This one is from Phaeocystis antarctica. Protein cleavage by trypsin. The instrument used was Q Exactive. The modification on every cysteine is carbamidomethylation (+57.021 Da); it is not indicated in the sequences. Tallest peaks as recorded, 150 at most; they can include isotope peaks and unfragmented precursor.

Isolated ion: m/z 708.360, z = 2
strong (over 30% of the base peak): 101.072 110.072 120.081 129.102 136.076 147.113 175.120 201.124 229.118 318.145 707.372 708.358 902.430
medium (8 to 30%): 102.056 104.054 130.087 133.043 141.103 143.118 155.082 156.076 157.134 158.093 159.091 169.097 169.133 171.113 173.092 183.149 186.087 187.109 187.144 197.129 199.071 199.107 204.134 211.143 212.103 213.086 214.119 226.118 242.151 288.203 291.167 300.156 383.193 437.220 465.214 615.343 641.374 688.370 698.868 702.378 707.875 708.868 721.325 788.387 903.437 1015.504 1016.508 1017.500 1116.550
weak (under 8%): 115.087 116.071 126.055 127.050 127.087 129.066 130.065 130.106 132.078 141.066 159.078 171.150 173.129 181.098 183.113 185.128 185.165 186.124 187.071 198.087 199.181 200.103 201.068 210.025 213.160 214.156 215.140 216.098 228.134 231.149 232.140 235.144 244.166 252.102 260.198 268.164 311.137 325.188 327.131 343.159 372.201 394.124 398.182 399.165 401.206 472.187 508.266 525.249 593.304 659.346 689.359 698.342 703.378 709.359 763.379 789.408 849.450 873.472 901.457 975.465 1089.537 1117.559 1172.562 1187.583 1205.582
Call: DLATLNENEAGLR 0.99
PTMs: none
Molecular formula: C58H98N18O23
Monoisotopic mass: 1414.7052 Da
Matched intensity: 27%
Bond coverage: 8 of 12
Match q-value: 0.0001
Protein: UBA domain-containing protein (PANT1444_LOCUS2832, A0A7S0H8L3)
Taxon: Phaeocystis antarctica
Observed mass: 1414.705 Da
Order not fixed by the main ion series: D1-L2, N8-G11
Ion assignments: 102.056 is immonium E, 158.093 is y1-NH3, 175.120 is y1, 201.124 is a2, 229.118 is b2, 242.151 is AGL internal, 288.203 is y2, 300.156 is b3, 383.193 is b4-H2O, 401.206 is b4, 508.266 is y9++, 659.346 is y6, 708.358 is p++, 788.387 is y7, 902.430 is y8, 903.437 is y8 iso1, 1015.504 is y9, 1016.508 is y9 iso1, 1116.550 is y10, 1117.559 is y10 iso1, 1187.583 is y11